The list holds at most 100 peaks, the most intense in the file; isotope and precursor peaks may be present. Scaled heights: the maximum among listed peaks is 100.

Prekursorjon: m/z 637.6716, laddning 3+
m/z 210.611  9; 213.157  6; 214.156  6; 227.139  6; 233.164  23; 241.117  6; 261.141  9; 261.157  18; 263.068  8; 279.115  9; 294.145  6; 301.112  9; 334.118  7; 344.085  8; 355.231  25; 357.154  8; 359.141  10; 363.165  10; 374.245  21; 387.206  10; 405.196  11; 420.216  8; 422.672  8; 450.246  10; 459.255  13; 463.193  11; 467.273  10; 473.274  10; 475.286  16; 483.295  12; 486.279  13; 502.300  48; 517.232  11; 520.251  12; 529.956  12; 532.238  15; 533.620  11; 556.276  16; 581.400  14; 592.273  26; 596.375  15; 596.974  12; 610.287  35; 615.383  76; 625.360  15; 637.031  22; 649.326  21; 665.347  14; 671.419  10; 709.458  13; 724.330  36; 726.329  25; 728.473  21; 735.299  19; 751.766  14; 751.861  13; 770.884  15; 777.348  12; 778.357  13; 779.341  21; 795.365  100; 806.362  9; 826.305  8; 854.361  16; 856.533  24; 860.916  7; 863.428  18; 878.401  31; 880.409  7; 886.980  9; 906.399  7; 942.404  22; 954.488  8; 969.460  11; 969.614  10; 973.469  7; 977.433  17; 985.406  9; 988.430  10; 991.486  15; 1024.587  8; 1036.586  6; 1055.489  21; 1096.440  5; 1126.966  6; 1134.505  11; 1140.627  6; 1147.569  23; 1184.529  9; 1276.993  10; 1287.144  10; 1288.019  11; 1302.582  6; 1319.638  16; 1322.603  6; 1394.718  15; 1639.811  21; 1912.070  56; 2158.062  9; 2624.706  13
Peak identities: 294.145 is y2, 610.287 is y5, 724.330 is y6, 795.365 is y7, 942.404 is y8, 1055.489 is y9, 592.273 is y10(2+), 261.157 is b2, 374.245 is b3, 502.300 is b4, 615.383 is b5, 728.473 is b6, 856.533 is b7, 969.614 is b8, 459.255 is y4-CH4SO, 777.348 is y7-H2O, 878.401 is y8-CH4SO, 463.193 is y8-NH3(2+), 991.486 is y9-CH4SO, 233.164 is a2, 355.231 is int. LIQ, 483.295 is int. QILQ
Candidates, best first:
  FLIQILQLM(+15.99)ANSTQM(+15.99)K - almost certain, 99%
Modifications: oxidation on M9 and oxidation on M15
Formula: C84H143N21O25S2
Calculated monoisotopic mass: 1910.0005 Da
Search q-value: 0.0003
Protein match: N-alpha-acetyltransferase 40 (Naa40, Q8VE10)
Protein positions: 154-169
Organism: Mus musculus
Residues the ladder does not order: F1-L2, S12-Q14, M15-K16

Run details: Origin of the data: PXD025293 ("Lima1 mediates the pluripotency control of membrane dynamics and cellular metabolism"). The sample comes from Mus musculus. The peptides result from digestion with trypsin. Spectra were acquired on timsTOF Pro. These are deconvoluted peaks, so an ion of higher charge, the precursor included, can appear at its 1+ m/z.